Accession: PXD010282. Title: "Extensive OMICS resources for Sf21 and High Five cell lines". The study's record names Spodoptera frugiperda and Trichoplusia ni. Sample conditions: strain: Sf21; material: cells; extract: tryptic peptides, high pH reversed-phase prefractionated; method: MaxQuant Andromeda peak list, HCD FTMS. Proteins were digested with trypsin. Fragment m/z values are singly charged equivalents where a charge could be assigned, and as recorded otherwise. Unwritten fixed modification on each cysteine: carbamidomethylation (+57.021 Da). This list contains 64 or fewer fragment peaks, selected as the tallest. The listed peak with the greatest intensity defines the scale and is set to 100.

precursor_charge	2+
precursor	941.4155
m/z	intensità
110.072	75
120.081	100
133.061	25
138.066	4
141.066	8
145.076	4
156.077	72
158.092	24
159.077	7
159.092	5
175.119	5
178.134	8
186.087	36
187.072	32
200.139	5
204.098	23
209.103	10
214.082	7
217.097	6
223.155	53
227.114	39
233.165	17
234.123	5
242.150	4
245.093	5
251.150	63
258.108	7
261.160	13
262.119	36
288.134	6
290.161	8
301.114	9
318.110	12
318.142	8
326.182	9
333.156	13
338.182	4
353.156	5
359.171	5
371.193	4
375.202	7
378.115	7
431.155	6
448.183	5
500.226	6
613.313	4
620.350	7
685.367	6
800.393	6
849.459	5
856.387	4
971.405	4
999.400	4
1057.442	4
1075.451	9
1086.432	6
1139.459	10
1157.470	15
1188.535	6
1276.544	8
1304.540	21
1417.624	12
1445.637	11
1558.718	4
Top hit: GEMMDLQHGSAFLFNAN - 0.99
Modified residues: none; Elemental formula: C81H120N22O26S2; Share of listed intensity explained: 47%; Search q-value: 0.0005; Taxon: Spodoptera frugiperda; Observed mass: 1880.816 Da; Specificity: one end was not made by the enzyme
Marked peaks: y1+ (133.061); y2+ (204.098); y3+ (318.142); b2+ (187.072); b3+ (318.110); b9+ (999.400); b10+ (1086.432); b11+ (1157.470); b12+ (1304.540); b13+ (1417.624); y2-H2O+ (186.087); y3-NH3+ (301.114); y4-NH3+ (448.183); y11-NH3+ (1188.535); b11-H2O+ (1139.459); a2+ (159.077); a9+ (971.405); a12+ (1276.544); int. FNA (333.156); int. HGSA (353.156); int. LFN (375.202); int. MMD (378.115); H immonium (110.072); F immonium (120.081)